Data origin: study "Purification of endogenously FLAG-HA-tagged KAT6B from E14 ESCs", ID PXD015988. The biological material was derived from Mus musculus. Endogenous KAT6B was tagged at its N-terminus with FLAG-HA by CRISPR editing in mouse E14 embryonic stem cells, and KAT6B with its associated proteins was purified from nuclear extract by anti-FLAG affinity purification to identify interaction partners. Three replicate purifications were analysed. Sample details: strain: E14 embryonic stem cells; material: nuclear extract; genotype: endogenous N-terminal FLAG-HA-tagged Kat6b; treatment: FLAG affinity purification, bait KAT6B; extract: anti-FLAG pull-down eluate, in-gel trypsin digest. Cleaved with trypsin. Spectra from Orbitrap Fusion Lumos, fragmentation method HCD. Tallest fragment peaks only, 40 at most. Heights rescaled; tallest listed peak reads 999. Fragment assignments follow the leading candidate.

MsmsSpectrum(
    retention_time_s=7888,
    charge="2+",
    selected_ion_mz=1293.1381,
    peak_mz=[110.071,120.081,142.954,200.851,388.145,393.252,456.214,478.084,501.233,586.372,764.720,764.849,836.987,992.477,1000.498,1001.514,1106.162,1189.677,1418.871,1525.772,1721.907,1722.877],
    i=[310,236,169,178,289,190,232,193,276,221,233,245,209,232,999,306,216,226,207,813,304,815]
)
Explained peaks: y(8) (1000.498), y(13) (1525.772), y(15) (1721.907), b(4) (388.145), b(5) (501.233), imm(H) (110.071), imm(F) (120.081)
Peptide call: DTGNIFSEPVPLSEVPDYLDHIK
ID confidence: low, 60%
Other possibilities: another sequence or form, low, 40%